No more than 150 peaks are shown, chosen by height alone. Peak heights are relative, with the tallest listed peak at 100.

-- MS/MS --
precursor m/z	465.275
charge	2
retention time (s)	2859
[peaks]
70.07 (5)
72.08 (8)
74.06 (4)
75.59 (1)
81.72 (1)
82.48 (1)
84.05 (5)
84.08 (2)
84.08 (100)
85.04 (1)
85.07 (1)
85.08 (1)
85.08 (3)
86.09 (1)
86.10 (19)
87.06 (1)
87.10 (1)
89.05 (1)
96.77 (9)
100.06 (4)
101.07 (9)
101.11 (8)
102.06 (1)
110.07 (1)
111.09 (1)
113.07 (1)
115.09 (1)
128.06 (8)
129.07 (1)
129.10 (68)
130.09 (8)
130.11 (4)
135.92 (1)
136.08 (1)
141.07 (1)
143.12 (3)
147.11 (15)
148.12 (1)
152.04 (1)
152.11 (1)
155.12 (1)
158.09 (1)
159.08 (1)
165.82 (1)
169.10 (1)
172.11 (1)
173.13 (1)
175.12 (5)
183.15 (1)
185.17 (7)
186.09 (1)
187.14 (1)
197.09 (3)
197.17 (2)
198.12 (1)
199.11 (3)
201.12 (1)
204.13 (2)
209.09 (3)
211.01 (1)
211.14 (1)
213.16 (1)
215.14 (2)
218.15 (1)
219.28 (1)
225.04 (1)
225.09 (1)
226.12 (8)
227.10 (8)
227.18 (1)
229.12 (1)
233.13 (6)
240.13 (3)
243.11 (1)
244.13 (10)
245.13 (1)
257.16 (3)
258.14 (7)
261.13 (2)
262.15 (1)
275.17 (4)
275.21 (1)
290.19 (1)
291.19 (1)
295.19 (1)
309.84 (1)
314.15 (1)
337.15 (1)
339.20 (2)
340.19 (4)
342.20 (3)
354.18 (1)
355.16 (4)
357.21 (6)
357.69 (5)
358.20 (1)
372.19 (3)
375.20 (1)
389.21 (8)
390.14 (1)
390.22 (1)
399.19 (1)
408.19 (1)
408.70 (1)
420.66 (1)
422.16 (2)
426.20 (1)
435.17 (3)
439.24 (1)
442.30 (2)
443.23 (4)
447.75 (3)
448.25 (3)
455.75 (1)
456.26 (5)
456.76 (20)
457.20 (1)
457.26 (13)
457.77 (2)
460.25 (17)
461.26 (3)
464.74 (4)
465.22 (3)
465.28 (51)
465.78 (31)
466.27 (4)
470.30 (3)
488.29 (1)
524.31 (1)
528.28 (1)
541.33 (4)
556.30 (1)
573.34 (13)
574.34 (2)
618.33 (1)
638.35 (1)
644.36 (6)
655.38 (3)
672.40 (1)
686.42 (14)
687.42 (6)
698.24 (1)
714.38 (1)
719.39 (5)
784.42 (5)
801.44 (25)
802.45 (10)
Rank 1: KDLLANQK (99%)
Modifications: none; Theoretical neutral mass: 928.5342 Da; Bonds covered: 7 of 7; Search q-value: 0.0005; Measured neutral mass: 928.535 Da; Cleavage: one end was not made by the enzyme; Order not shown by the fragments: none
Peak assignments:
147.11 → y1
275.17 → y2
389.21 → y3
460.25 → y4
573.34 → y5
686.42 → y6
801.44 → y7
244.13 → b2
357.21 → b3
470.30 → b4
541.33 → b5
655.38 → b6
129.10 → y1-18
130.09 → y1-17
257.16 → y2-18
258.14 → y2-17
372.19 → y3-17
443.23 → y4-17
784.42 → y7-17
226.12 → b2-18
227.10 → b2-17
340.19 → b3-17
524.31 → b5-17
638.35 → b6-17
101.11 → a1
442.30 → a4
456.26 → parent-18(2+)
456.76 → parent-17(2+)
465.28 → parent(2+)
158.09 → internal-AN-28
186.09 → internal-AN
201.12 → internal-DL-28
227.18 → internal-LL
229.12 → internal-DL
243.11 → internal-NQ
314.15 → internal-ANQ
342.20 → internal-DLL
84.05 → immonium Q-17
84.08 → immonium K-17
86.10 → immonium L/I
87.06 → immonium N
101.07 → immonium Q
87.10 → immonium L/I M+1
130.11 → y1-18 M+1
148.12 → y1 M+1
245.13 → b2 M+1
390.22 → y3 M+1
457.26 → parent-17(2+) M+1
457.77 → parent-17(2+) M+2
461.26 → y4 M+1
465.78 → parent(2+) M+1
466.27 → parent(2+) M+2
574.34 → y5 M+1
687.42 → y6 M+1
802.45 → y7 M+1

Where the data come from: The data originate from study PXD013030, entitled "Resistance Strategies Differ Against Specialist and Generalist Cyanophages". Sample details: organism: Synechococcus; treatment: cyanophage infection. The proteins underwent trypsin digestion. The fragmentation method was HCD, and the measurements were made on Q Exactive.